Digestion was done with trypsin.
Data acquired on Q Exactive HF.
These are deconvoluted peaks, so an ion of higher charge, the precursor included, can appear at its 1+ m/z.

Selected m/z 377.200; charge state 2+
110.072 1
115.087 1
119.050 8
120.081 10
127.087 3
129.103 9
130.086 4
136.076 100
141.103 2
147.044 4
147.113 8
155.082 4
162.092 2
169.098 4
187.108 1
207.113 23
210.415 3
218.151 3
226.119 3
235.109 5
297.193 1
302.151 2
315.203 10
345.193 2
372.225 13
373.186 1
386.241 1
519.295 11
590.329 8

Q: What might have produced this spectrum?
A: {"YAFGPAK": "99%"}

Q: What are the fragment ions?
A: 147.113: y1; 218.151: y2; 315.203: y3; 372.225: y4; 519.295: y5; 590.329: y6; 235.109: b2; 129.103: y1-H2O; 130.086: y1-NH3; 297.193: y3-H2O; 207.113: a2; 127.087: internal GP-CO; 141.103: internal PA-CO; 155.082: internal GP; 169.098: internal PA; 226.119: internal GPA; 302.151: internal FGP; 373.186: internal AFGP; 120.081: F immonium; 136.076: Y immonium

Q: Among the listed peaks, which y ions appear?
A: y1, y2, y3, y4, y5 and y6.

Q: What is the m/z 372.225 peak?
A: Assignment for m/z 372.225: y4, i.e. the last 4 residues (GPAK), charge 1+.

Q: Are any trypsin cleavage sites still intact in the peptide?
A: There are none.

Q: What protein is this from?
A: Porin (H16_A3402, Q0K6A1), residues 256 to 262 (shared; other genes: 3).